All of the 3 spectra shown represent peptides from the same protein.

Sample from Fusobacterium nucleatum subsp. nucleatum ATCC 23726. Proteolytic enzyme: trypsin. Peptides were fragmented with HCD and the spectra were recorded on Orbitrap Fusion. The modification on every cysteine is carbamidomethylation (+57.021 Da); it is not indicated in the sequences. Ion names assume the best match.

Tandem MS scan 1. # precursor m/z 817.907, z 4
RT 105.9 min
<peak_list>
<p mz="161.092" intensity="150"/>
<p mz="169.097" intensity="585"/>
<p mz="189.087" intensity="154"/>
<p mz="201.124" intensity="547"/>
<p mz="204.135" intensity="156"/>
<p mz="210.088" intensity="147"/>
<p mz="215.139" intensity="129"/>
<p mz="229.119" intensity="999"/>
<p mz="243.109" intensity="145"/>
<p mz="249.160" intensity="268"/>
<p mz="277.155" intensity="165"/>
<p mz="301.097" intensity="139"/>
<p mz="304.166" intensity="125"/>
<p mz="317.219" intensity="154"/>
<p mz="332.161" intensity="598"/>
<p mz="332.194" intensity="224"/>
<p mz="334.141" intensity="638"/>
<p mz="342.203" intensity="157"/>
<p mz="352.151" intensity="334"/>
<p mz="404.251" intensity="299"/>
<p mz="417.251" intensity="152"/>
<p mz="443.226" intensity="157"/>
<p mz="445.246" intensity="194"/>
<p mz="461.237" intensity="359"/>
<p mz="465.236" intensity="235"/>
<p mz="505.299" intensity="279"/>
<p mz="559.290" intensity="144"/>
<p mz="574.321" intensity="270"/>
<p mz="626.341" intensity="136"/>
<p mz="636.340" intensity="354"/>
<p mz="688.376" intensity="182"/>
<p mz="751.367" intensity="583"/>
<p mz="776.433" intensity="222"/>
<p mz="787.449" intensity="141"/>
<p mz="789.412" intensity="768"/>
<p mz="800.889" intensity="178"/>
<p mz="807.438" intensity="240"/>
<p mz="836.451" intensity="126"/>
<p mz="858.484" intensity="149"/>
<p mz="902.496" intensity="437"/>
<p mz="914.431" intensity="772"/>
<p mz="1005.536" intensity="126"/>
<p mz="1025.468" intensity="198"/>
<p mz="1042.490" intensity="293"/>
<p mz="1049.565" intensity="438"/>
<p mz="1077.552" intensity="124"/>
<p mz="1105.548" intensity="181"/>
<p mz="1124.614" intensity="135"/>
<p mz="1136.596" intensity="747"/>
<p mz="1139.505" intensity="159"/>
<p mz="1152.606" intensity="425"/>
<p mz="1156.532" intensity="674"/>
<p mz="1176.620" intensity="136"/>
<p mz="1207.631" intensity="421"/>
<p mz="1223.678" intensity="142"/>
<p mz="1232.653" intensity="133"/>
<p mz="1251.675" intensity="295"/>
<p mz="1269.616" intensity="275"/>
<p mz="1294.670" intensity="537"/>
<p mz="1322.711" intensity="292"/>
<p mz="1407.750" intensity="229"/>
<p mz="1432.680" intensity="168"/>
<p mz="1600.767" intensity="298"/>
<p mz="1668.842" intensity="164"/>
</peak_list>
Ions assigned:
914.431  y8+
1156.532  y10+
334.141  b3-H2O+
332.161  PAY internal
169.097  PA internal
751.367  y7+
1152.606  b10+
636.340  y6+
352.151  b3+
404.251  y4+
1600.767  y14+
1251.675  b11+
1042.490  y9+
1322.711  b12+
505.299  y5+
1269.616  y11+
249.160  YL-CO internal
807.438  b7+
465.236  b4+
1025.468  y9-NH3+
445.246  PTFV internal
1105.548  b20-NH3++
800.889  y14++
1432.680  y12+
277.155  YL internal
1668.842  b15+
1139.505  y10-NH3+
189.087  b2+
317.219  y3+
161.092  a2+
243.109  NQ internal
559.290  PAYLN internal
1223.678  a11+
626.341  b11++
1124.614  a10+
1005.536  b9+
Proposed sequence: STYLVSRPTFVACSVPAYLNQYDMTSGLK
Match probability: 99%
Looks chimeric with: VELSASFLSQIEQGK/2 at m/z 818.43, with y2+ 204.135, b2+ 229.119, y3+ 332.194, b3+ 342.203, y4+ 461.237, y5+ 574.321, y7+ 789.412, y8+ 902.496, y9+ 1049.565, y10+ 1136.596, y11+ 1207.631, y12+ 1294.670, y13+ 1407.750

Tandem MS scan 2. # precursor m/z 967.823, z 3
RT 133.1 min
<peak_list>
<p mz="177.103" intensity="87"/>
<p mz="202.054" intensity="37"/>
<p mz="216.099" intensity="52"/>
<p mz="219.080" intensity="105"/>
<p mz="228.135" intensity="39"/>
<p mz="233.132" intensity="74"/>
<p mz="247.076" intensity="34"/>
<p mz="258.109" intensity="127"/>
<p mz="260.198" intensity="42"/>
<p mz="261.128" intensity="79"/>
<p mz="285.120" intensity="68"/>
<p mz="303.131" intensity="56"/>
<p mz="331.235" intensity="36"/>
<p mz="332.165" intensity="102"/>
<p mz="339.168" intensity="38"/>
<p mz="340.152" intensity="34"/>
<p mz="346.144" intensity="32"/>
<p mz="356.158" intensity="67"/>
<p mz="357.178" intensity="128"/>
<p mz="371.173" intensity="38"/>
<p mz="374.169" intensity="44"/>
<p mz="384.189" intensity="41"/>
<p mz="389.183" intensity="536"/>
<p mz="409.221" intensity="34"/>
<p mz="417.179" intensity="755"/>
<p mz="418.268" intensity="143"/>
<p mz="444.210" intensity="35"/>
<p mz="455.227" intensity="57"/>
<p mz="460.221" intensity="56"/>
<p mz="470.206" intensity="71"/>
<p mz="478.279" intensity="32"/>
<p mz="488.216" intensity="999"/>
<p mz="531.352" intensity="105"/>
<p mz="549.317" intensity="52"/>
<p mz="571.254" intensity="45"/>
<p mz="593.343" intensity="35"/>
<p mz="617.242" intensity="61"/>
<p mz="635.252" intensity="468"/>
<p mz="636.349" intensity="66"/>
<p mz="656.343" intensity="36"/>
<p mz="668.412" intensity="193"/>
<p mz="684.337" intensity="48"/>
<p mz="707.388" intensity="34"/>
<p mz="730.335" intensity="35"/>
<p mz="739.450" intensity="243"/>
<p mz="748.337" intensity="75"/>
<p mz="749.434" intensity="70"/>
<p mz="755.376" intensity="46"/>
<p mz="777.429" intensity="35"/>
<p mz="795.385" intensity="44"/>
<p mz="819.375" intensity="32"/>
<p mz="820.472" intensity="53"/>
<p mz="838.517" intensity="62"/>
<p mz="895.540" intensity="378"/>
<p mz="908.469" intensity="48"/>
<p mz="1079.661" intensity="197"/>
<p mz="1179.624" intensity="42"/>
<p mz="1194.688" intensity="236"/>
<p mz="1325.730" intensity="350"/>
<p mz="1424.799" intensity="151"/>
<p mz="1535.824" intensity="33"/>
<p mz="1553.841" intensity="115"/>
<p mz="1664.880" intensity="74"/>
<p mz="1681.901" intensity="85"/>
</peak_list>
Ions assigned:
488.216  b5+
417.179  b4+
389.183  a4+
635.252  b6+
895.540  y9+
1325.730  y13+
739.450  y7+
1194.688  y12+
1079.661  y11+
668.412  y6+
1424.799  y14+
418.268  y4+
357.178  VQE internal
258.109  QE internal
1553.841  y15+
219.080  AM(ox) internal
531.352  y5+
332.165  AM(ox)L internal
1681.901  y16+
261.128  M(ox)L internal
748.337  b7+
1664.880  y16-NH3+
233.132  M(ox)L-CO internal
470.206  b5-H2O+
285.120  TNS-H2O internal
838.517  y8+
617.242  b6-H2O+
460.221  a5+
303.131  TNS internal
216.099  TN internal
684.337  b7-CH4SO+
755.376  b8-CH4SO+
571.254  b6-CH4SO+
374.169  ATNS internal
260.198  y2+
228.135  VQ internal
339.168  VQE-H2O internal
331.235  y3+
444.210  SVQE internal
777.429  y15++
247.076  MD internal
409.221  AHLS internal
1535.824  y15-H2O+
346.144  VMD internal
819.375  b8+
Proposed sequence: (pyro)-QTGFAM(ox)LATNSVQEVMDLAGVAHLSALK
Match probability: 99%

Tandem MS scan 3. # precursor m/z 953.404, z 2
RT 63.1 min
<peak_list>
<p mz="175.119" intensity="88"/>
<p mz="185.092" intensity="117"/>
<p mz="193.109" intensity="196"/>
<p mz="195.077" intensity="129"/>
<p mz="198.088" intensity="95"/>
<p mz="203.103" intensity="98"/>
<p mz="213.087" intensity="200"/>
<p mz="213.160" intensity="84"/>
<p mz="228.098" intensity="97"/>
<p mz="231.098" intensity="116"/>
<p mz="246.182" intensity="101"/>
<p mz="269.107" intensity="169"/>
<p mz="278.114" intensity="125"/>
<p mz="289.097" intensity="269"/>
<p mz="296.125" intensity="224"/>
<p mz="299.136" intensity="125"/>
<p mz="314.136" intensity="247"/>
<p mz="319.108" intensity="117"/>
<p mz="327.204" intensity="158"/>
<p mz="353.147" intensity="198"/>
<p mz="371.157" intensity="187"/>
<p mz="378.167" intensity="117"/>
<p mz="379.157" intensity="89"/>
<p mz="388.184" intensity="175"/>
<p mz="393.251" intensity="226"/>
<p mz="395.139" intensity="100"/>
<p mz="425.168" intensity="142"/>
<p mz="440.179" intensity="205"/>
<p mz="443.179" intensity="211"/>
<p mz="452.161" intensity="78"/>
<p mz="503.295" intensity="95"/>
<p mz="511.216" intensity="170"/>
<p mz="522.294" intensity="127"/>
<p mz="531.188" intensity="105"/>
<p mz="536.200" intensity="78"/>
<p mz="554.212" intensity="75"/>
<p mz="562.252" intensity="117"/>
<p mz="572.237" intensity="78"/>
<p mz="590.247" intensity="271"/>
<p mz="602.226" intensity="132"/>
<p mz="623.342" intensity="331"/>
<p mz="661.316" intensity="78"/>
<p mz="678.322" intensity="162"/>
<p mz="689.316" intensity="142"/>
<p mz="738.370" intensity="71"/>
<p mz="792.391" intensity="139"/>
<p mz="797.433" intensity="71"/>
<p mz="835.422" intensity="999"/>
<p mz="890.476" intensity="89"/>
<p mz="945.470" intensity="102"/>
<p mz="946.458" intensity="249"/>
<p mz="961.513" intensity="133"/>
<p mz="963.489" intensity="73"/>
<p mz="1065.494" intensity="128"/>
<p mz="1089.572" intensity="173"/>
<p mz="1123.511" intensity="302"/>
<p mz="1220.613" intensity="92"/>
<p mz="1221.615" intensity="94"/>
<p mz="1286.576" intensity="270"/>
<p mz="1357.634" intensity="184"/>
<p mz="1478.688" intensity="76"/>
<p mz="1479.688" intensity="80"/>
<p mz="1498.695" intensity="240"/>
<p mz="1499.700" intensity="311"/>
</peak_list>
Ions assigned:
835.422  y7+
623.342  y5+
1123.511  y9+
590.247  PDTEF internal
1286.576  y10+
289.097  CQ internal
946.458  y8-NH3+
314.136  b3-H2O+
393.251  y3+
443.179  PDTE internal
213.087  b2-H2O+
371.157  b4-H2O+
689.316  PDTEFV internal
602.226  b6-H2O+
522.294  y4+
319.108  TGC internal
378.167  TEF internal
231.098  b2+
531.188  b5-H2O+
945.470  y8-H2O+
246.182  y2+
395.139  CAY internal
203.103  a2+
452.161  YCQ internal
963.489  y8+
738.370  y6+
Proposed sequence: ETTGCAYCQPDTEFVK
Match probability: 99%

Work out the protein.
Pyruvate synthase (nifJ, D5RD18).

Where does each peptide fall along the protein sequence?
QTGFAMLATNSVQEVMDLAGVAHLSALK (135-162), STYLVSRPTFVACSVPAYLNQYDMTSGLK (476-504), ETTGCAYCQPDTEFVK (633-648).

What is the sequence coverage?
73 of its 1188 residues (6%).